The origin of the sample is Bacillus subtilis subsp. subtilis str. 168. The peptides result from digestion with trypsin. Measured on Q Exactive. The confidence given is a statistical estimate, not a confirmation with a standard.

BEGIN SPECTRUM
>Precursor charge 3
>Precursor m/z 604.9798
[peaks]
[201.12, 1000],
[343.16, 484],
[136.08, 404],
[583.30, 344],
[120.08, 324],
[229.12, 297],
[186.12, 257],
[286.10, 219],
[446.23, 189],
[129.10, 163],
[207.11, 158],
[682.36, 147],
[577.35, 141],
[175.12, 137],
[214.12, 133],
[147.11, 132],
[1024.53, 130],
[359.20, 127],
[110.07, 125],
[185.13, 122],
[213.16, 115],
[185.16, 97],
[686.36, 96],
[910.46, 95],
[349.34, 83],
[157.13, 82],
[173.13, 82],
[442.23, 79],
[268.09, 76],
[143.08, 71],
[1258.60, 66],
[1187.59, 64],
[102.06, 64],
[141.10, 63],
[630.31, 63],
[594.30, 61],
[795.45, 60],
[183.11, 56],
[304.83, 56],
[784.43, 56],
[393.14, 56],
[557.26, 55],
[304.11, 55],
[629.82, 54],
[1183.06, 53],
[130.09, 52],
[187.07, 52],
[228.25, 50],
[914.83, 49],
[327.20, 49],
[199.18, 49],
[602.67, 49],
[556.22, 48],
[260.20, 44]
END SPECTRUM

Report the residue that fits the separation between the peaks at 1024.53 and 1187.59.
Between the peaks lies a gap of 163.06, matching tyrosine (Y), for which the residue mass is 163.06.

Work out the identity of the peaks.
y1 +R 175.12 | y3 +PS 359.20 | y4 +S 446.23 | y5 +H 583.30 | y6 +V 682.36 | y7 +L 795.45 | y8 +D 910.46 | y9 +N 1024.53 | y10 +Y 1187.59 | y10++ 594.30 | y11 +A 1258.60 | y11++ 629.82 | y12++ +L 686.36 | b2 +DL 229.12 | b3 +N 343.16 | b4 +V 442.23 | a2 201.12 | LA-CO internal 157.13 | LA internal 185.13 | VL-CO internal 185.16 | NV-CO internal 186.12 | VL internal 213.16 | NV internal 214.12 | YND internal 393.14 | imm(H) 110.07 | imm(Y) 136.08

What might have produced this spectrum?
DLNVLAYNDLVHSPSR (secure)

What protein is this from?
Uncharacterized HTH-type transcriptional regulator YtzE (ytzE, O32067), residues 44 to 59.

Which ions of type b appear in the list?
b2, b3 and b4.

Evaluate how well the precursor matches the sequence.
Calc. m/z 604.9795, error +0.5 ppm.